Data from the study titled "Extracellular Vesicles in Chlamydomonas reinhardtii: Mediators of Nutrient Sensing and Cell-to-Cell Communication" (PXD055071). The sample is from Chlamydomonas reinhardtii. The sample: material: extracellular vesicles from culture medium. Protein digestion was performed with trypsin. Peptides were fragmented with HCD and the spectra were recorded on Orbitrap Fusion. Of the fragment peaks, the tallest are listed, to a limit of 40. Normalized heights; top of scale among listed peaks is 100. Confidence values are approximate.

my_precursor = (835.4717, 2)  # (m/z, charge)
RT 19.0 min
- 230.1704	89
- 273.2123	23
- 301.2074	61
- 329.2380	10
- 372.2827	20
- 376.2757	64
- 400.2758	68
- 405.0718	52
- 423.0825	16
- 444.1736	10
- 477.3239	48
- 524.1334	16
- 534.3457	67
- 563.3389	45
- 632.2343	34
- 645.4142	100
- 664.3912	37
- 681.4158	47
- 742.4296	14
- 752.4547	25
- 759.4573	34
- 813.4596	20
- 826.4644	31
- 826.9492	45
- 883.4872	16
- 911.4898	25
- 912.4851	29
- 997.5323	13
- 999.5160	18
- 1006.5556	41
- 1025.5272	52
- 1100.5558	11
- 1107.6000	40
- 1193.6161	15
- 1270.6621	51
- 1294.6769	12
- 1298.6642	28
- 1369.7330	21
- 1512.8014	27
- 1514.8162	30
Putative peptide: [+229.1629]-AVYTGW[+3.9949]NPATK[+229.1629]
Assignment confidence: highly likely
Formula: C71[13C]8H122N16[15N]2O21; Bond coverage: 8 of 10; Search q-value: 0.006; From protein: Hydroxyproline-rich cell wall protein (CHLRE_16g693500v5, A0A2K3CSG2); Position in protein: 182-192; Measured neutral mass: 1668.929 Da
Marked peaks:
- 230.1704	89 = tag ion
- 273.2123	23 = a1
- 301.2074	61 = b1
- 329.2380	10 = unassigned
- 372.2827	20 = a2
- 376.2757	64 = y1
- 400.2758	68 = b2
- 405.0718	52 = unassigned
- 423.0825	16 = unassigned
- 444.1736	10 = unassigned
- 477.3239	48 = y2
- 524.1334	16 = unassigned
- 534.3457	67 = unassigned
- 563.3389	45 = b3
- 632.2343	34 = unassigned
- 645.4142	100 = y4
- 664.3912	37 = b4
- 681.4158	47 = unassigned
- 742.4296	14 = y5-NH3
- 752.4547	25 = unassigned
- 759.4573	34 = y5
- 813.4596	20 = unassigned
- 826.4644	31 = precursor-H2O++
- 826.9492	45 = precursor-NH3++
- 883.4872	16 = a6
- 911.4898	25 = b6
- 912.4851	29 = b6 isotope
- 997.5323	13 = a7
- 999.5160	18 = unassigned
- 1006.5556	41 = y7
- 1025.5272	52 = b7
- 1100.5558	11 = unassigned
- 1107.6000	40 = y8
- 1193.6161	15 = b9
- 1270.6621	51 = y9
- 1294.6769	12 = unassigned
- 1298.6642	28 = unassigned
- 1369.7330	21 = y10
- 1512.8014	27 = unassigned
- 1514.8162	30 = unassigned